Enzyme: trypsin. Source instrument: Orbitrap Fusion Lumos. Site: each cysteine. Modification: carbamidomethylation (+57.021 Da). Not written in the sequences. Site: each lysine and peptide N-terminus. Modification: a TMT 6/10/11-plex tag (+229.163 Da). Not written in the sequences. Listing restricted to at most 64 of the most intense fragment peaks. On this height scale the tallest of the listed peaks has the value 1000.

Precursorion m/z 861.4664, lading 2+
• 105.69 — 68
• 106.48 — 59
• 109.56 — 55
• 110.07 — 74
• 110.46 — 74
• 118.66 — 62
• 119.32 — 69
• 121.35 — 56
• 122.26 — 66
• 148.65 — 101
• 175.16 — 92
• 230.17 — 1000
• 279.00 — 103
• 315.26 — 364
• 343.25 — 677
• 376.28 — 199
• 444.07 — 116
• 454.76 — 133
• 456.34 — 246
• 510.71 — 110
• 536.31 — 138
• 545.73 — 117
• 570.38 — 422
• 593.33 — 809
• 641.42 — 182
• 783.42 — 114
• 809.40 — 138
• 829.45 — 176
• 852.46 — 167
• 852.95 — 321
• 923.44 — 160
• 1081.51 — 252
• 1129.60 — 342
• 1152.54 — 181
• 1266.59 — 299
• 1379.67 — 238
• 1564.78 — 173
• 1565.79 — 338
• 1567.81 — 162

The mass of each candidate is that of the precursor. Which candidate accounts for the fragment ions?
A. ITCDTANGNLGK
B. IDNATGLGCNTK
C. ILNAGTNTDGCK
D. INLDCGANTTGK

C, which is ILNAGTNTDGCK.

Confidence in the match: high
Assignments:
230.17 → cleaved tag
315.26 → a1
343.25 → b1
376.28 → y1
456.34 → b2
536.31 → y2
570.38 → b3
593.33 → y3
641.42 → b4
809.40 → y5
852.46 → precursor-H2O++
852.95 → precursor-NH3++
923.44 → y6
1081.51 → y8
1129.60 → b9
1152.54 → y9
1266.59 → y10
1379.67 → y11